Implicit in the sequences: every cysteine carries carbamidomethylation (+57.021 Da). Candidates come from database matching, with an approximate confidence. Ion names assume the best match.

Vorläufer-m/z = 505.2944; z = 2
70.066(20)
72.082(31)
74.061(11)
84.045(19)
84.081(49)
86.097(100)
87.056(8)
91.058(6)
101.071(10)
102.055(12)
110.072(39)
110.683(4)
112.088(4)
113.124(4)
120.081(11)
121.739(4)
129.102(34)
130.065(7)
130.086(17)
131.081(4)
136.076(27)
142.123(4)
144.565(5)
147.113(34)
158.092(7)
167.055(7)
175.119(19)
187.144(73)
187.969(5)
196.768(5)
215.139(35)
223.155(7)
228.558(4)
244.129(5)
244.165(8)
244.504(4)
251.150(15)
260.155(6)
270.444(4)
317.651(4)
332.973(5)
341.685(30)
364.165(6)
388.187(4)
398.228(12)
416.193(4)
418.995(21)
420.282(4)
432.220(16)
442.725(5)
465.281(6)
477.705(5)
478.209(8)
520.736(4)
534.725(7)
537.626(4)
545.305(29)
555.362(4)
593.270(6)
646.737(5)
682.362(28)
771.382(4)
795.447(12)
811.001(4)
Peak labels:
| m/z | ion |
|---|---|
| 175.119 | y1 +R |
| 432.220 | y3 +QE |
| 545.305 | y4 +I |
| 682.362 | y5 +H |
| 341.685 | y5^2 |
| 795.447 | y6 +L |
| 398.228 | y6^2 |
| 215.139 | b2 +TI |
| 465.281 | b4 +LH |
| 158.092 | y1-NH3 |
| 74.061 | a1 |
| 187.144 | a2 |
| 223.155 | internal-LH-CO |
| 251.150 | internal-LH |
| 84.045 | E-H2O immonium |
| 86.097 | L/I immonium |
| 101.071 | Q immonium |
| 102.055 | E immonium |
| 110.072 | H immonium |
| 112.088 | R-NH3 immonium |
Proposed sequence: TILHIQER
Estimated confidence: 0.50
Could also be: TLLHIQER [0.50]
Precursor neutral mass: 1008.574 Da

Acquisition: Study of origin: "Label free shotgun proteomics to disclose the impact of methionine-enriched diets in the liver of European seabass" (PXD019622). Organism(s): Dicentrarchus labrax. Digest: trypsin. Spectrometer: Q Exactive.